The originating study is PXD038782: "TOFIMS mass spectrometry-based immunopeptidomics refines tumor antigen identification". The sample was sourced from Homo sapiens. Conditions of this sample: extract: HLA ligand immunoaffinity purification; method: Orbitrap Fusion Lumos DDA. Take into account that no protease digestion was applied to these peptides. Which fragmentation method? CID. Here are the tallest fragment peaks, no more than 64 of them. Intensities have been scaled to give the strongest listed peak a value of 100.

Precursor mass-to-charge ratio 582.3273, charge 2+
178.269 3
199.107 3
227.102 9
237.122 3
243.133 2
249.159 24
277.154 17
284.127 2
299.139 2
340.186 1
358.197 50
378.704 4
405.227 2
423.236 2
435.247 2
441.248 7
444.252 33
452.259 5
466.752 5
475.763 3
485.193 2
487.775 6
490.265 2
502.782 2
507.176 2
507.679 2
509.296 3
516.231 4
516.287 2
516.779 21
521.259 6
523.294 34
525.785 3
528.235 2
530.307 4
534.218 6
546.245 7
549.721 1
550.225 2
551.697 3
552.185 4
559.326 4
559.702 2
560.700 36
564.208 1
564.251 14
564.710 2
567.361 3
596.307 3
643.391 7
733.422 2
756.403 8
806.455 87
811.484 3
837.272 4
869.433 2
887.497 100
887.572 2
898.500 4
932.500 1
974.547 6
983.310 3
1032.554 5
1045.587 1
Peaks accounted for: y3 at 358.197 | y4 at 521.259 | y7 at 887.497 | y7++ at 444.252 | y8++ at 525.785 | b2 at 277.154 | b4 at 530.307 | b5 at 643.391 | b6 at 806.455 | b7++ at 452.259 | b8 at 1032.554 | b8++ at 516.779 | y2-H2O at 243.133 | y3-H2O at 340.186 | y7-H2O++ at 435.247 | a2 at 249.159 | internal PE-CO at 199.107 | internal PE at 227.102 | internal PRLYPE at 756.403
Match: LYPRLYPEL, 99%
Modifications: none | Elemental formula: C57H86N12O14 | Mass error: +1.2 ppm | Cleavages seen: 7 of 8 | Protein: Syntenin-1 (SDCBP, O00560) | Species: Homo sapiens | Observed mass: 1162.640 Da